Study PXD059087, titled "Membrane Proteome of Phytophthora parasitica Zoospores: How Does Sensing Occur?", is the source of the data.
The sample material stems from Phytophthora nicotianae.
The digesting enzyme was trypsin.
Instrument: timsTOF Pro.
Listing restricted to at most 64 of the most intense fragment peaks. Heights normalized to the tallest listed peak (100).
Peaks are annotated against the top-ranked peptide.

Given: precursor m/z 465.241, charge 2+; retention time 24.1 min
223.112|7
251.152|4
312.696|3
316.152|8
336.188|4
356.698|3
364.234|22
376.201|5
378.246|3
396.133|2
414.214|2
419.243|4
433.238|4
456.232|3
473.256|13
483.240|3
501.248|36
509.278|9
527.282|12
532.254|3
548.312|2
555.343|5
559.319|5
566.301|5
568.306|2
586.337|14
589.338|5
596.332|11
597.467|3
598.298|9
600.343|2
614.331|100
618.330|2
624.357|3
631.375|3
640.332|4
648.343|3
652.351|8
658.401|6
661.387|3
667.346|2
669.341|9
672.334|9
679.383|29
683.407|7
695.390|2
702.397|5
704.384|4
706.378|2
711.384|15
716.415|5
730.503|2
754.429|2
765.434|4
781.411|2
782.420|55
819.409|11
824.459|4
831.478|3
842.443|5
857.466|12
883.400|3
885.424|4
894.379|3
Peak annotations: y3 at 316.152 | y5 at 566.301 | y6 at 679.383 | y7 at 842.443 | b4 at 501.248 | b5 at 614.331 | b6 at 711.384 | b7 at 782.420 | b4-H2O at 483.240 | a2 at 223.112 | a4 at 473.256 | a5 at 586.337 | a7 at 754.429 | parent-H2O++ at 456.232 | internal-LH at 251.152 | internal-LHL at 364.234 | internal-YLH at 414.214 | internal-HLPA at 419.243
Candidate sequences:
- SYLHLPAE (99%)
Mods: none
Chemical formula: C43H64N10O13
Calculated monoisotopic mass: 928.4654 Da
Backbone bonds with an ion: 7 of 7
Termini: one end was not made by the enzyme
Residues the ladder does not order: none